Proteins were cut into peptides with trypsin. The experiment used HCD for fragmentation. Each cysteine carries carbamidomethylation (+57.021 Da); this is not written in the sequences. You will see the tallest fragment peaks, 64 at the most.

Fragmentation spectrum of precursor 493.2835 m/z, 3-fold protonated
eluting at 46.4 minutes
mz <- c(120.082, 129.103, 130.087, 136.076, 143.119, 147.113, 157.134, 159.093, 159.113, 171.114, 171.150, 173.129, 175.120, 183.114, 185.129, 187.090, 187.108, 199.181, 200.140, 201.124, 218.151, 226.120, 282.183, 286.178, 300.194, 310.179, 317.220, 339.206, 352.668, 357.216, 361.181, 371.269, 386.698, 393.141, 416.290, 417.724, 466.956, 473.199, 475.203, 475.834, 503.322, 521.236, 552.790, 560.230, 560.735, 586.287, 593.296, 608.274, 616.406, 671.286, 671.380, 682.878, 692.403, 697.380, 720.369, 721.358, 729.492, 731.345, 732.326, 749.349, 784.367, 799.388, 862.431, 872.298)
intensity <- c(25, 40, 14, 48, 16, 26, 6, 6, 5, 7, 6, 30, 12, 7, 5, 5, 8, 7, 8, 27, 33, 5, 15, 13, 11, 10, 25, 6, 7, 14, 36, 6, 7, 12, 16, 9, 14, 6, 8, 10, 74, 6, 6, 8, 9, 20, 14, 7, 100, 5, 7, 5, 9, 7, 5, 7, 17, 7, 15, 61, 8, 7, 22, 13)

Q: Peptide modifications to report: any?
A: None to report.

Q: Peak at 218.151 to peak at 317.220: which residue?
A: A gap of 99.069 fits valine (V), residue mass 99.068.

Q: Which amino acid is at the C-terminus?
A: Lysine (K).

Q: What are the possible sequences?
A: LDKNDYIISVVAK - almost certain, 99%

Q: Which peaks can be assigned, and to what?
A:
- 129.10: y1-18
- 130.09: y1-17
- 136.08: Y immonium
- 143.12: VA-28 internal
- 147.11: y1
- 159.11: y3^2
- 171.11: VA internal
- 187.11: SV internal
- 200.14: y2-18
- 201.12: a2
- 218.15: y2
- 286.18: SVV internal
- 300.19: y3-17
- 317.22: y3
- 339.21: b3-18
- 357.22: b3
- 393.14: NDY internal
- 416.29: y4
- 473.20: DKND internal
- 503.32: y5
- 521.24: KNDY internal
- 586.29: b5
- 616.41: y6
- 682.88: y12^2
- 721.36: a6
- 729.49: y7
- 731.35: b6-18
- 732.33: b6-17
- 749.35: b6
- 862.43: b7

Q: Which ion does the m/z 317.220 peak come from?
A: That peak, m/z 317.220, is y3: the last 3 residues (VAK), charge 1+.

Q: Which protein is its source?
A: Leukemia inhibitory factor receptor (LIFR, P42702), residues 598 to 610.

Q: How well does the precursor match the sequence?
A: +6.7 ppm, based on a calculated m/z of 493.2802.

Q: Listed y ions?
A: y1, y2, y3, y4, y5, y6, y7 and y12.